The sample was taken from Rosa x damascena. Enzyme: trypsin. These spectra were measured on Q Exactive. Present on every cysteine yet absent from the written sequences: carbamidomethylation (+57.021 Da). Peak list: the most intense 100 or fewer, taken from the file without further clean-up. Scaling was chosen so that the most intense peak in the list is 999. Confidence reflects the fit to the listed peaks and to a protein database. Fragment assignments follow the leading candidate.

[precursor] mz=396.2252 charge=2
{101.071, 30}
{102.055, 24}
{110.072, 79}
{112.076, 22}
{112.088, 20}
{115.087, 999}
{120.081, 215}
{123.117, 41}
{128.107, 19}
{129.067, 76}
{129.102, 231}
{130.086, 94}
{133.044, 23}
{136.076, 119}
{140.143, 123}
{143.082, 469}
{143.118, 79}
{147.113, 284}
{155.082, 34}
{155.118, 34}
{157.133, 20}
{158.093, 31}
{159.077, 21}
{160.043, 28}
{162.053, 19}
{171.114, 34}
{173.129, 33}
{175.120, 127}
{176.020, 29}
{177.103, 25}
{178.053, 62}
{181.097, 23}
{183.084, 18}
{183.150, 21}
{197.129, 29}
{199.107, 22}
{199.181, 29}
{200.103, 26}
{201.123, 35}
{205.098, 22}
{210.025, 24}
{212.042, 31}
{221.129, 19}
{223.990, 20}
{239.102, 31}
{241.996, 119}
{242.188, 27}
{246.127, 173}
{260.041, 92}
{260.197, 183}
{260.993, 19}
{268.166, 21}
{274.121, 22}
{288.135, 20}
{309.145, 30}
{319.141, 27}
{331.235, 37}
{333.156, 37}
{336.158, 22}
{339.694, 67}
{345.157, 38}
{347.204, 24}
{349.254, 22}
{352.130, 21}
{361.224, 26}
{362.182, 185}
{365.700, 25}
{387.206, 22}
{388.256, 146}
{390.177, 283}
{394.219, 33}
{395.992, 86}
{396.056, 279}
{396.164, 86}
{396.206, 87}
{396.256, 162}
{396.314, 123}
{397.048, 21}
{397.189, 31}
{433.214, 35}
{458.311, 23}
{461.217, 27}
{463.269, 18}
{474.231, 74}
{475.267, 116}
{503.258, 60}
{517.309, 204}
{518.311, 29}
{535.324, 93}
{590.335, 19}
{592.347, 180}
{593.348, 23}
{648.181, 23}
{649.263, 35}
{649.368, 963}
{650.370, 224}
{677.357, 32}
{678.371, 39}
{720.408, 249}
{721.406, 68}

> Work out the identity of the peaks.
147.11	y1+ +K
260.20	y2+ +I
331.24	y3+ +A
388.26	y4+ +G
535.32	y5+ +F
268.17	y5++
592.35	y6+ +G
649.37	y7+ +G
720.41	y8+ +A
143.08	b2+ +AA
200.10	b3+ +G
461.22	b6+ +GFG
129.10	y1-H2O+
130.09	y1-NH3+
242.19	y2-H2O+
115.09	a2+
101.07	AG-CO internal
129.07	AG internal
177.10	GF-CO internal
205.10	GF internal
319.14	GGFG internal
333.16	AGGF internal
120.08	imm F
593.35	y6+ isotope
650.37	y7+ isotope
721.41	y8+ isotope

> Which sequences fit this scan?
AAGGFGAIK - confident